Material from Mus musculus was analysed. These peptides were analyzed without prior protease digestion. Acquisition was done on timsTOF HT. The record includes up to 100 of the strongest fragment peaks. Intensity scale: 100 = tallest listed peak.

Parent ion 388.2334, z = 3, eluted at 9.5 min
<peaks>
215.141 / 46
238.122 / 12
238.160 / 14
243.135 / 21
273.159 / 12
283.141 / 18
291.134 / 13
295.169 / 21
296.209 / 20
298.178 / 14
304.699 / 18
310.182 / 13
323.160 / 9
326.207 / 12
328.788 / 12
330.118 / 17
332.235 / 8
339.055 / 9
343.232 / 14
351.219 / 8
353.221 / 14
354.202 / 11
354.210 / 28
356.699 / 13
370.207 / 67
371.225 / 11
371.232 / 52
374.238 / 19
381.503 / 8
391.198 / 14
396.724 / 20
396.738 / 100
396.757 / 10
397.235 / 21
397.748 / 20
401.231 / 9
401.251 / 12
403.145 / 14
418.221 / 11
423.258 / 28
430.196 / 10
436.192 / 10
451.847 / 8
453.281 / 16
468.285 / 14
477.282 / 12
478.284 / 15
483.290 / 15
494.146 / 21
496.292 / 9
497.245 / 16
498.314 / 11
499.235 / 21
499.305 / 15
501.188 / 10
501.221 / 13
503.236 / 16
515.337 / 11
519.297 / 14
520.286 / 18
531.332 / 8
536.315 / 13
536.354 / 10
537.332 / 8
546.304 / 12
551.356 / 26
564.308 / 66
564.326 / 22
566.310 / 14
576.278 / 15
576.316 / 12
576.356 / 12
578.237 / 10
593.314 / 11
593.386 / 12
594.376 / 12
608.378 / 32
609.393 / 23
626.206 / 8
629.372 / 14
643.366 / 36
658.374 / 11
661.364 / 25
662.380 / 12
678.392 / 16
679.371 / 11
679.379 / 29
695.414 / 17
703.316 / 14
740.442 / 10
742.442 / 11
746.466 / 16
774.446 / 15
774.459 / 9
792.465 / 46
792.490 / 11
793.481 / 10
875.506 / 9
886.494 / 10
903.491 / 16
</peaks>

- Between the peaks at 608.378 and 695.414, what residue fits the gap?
  A residue mass of 87.032, that of serine (S), matches the observed gap of 87.036.

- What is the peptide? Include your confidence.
  KELPSGKKYL (confidence 99%)

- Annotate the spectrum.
  internal SGK (273.159) | y(2) (295.169) | internal LPS (298.178) | y(5)^2 (304.699) | a(3) (343.232) | b(3)-H2O (353.221) | b(3)-NH3 (354.202) | b(3) (371.232) | y(7)^2 (396.738) | internal SGKK (401.251) | y(3) (423.258) | y(8)^2 (453.281) | b(4) (468.285) | internal GKKY (477.282) | y(4) (551.356) | y(5) (608.378) | y(6)-NH3 (678.392) | y(6) (695.414) | b(7) (740.442) | y(7)-H2O (774.446) | y(7) (792.465)

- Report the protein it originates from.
  Peroxiredoxin-6 (Prdx6, O08709), residues 209 to 218.

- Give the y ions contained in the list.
  y2, y3, y4, y5, y6, y7 and y8.

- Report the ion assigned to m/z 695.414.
  m/z 695.414 corresponds to y(6), i.e. the last 6 residues (SGKKYL), charge 1+.

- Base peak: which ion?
  That peak, m/z 396.738, is y(7)^2: the last 7 residues (PSGKKYL), charge 2+.